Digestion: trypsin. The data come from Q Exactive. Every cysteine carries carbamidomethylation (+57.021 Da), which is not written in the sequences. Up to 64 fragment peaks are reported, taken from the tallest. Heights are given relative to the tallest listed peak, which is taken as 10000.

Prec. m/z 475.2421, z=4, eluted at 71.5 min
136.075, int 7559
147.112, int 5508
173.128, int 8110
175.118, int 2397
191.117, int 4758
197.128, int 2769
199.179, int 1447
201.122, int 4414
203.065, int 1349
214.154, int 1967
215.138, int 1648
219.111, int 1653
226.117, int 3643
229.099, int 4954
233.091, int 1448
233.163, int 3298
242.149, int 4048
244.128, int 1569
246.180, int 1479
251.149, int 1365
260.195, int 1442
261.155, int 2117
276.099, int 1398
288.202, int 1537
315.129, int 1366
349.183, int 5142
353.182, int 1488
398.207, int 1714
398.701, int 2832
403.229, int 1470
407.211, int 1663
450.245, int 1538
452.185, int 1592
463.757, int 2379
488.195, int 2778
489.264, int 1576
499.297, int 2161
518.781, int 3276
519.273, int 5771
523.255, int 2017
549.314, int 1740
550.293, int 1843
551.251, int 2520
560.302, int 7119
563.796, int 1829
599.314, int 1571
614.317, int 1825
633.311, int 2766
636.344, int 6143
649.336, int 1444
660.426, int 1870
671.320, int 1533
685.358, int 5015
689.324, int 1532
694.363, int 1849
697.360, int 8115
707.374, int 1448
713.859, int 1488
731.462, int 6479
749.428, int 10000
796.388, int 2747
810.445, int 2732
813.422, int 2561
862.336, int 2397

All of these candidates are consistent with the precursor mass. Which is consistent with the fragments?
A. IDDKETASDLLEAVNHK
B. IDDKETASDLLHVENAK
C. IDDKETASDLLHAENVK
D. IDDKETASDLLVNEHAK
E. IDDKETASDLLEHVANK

IDDKETASDLLHAENVK, choice C. The number of matched b and y ions is 7 for A, 7 for B, 9 for C, 6 for D and 7 for E.

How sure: 0.99
Fragment assignments: 147.112 (y1) | 201.122 (a2) | 246.180 (y2) | 315.129 (internal AEN) | 349.183 (y6²⁺) | 452.185 (internal HAEN) | 488.195 (internal DDKE) | 489.264 (y4) | 560.302 (y5) | 649.336 (y12²⁺) | 697.360 (y6) | 713.859 (y13²⁺) | 810.445 (y7)